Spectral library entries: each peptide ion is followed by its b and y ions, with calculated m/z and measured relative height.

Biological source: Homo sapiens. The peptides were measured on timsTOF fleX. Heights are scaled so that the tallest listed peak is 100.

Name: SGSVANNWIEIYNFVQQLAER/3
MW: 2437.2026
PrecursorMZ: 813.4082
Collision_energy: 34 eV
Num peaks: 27
304.162 21 y2
372.704 46 y6++
375.199 36 y3
402.198 25 b5
488.283 37 y4
495.772 24 y8++
516.241 60 b6
552.793 49 y9++
616.341 52 y5
630.284 50 b7
634.325 47 y10++
690.867 39 y11++
744.400 100 y6
755.388 33 y12++
811.930 34 y13++
816.363 19 b8
843.468 96 y7
929.448 40 b9
990.537 32 y8
1019.013 28 y16++
1058.490 23 b10
1104.580 35 y9
1171.574 13 b11
1267.643 15 y10
1334.638 46 b12
1448.680 13 b13
1595.749 37 b14

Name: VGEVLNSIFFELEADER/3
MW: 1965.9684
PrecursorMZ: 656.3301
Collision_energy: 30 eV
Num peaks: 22
286.140 56 b3
304.162 79 y2
366.680 76 y6++
385.208 20 b4
419.188 80 y3
431.201 57 y7++
490.226 58 y4
498.292 46 b5
504.735 41 y8++
578.269 65 y9++
612.335 51 b6
619.268 100 y5
699.367 48 b7
732.352 38 y6
812.451 45 b8
861.395 58 y7
959.520 7 b9
1008.463 96 y8
1106.588 29 b10
1155.532 39 y9
1235.631 18 b11
1355.648 42 y11

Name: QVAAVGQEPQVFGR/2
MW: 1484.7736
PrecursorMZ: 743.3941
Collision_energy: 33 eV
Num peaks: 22
232.140 28 y2
299.171 27 b3
370.208 20 b4
379.209 28 y3
469.277 36 b5
478.277 54 y4
526.298 33 b6
606.336 37 y5
654.357 30 b7
703.389 88 y6
783.400 62 b8
832.431 63 y7
880.452 10 b9
960.490 25 y8
1008.511 9 b10
1017.511 100 y9
1107.579 16 b11
1116.580 43 y10
1187.617 30 y11
1254.648 8 b12
1258.654 30 y12
1357.722 17 y13

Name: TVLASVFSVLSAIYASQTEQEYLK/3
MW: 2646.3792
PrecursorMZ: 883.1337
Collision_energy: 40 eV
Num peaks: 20
314.207 67 b3
385.245 72 b4
423.260 72 y3
472.277 84 b5
552.303 41 y4
563.275 93 y9++
571.345 29 b6
680.325 48 y11++
680.361 55 y5
805.445 10 b8
809.404 85 y6
904.514 32 b9
910.452 81 y7
1038.510 45 y8
1039.028 56 y18++
1125.542 38 y9
1196.579 83 y10
1288.751 65 b13
1359.643 100 y11
1472.727 55 y12

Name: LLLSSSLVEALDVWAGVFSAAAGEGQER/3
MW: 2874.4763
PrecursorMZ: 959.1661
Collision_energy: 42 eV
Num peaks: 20
432.220 39 y3
489.242 39 y4
514.324 59 b5
601.356 37 b6
675.306 86 y6
675.326 100 y14++
714.440 49 b7
746.343 63 y7
813.508 50 b8
817.380 40 y8
888.417 43 y9
942.551 7 b9
975.449 64 y10
1013.588 29 b10
1122.517 34 y11
1126.672 26 b11
1221.586 43 y12
1278.607 41 y13
1340.767 37 b13
1349.644 8 y14